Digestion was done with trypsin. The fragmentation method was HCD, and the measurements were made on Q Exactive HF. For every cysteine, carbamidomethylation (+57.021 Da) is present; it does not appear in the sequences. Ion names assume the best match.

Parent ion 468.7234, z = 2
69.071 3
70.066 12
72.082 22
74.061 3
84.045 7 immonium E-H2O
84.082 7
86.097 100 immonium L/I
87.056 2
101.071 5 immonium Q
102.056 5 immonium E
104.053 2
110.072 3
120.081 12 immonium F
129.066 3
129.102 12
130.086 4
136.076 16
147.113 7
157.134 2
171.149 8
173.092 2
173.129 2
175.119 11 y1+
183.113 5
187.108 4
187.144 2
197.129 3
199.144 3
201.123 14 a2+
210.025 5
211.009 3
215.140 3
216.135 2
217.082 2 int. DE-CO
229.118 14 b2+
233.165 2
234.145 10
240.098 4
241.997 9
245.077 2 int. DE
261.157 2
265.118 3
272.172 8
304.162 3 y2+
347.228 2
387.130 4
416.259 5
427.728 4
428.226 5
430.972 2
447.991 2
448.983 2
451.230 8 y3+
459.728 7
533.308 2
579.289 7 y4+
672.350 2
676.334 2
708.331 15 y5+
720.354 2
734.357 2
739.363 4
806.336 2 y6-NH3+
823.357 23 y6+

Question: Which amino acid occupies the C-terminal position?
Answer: That is arginine (R).

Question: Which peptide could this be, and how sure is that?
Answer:
1) IDEQFER, almost certain, 99%

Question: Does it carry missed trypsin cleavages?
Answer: None present.

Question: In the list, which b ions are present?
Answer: b2.

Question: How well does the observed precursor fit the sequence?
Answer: Error in ppm: -2.8 (calculated m/z 468.7247).

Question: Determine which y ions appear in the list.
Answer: y1, y2, y3, y4, y5 and y6.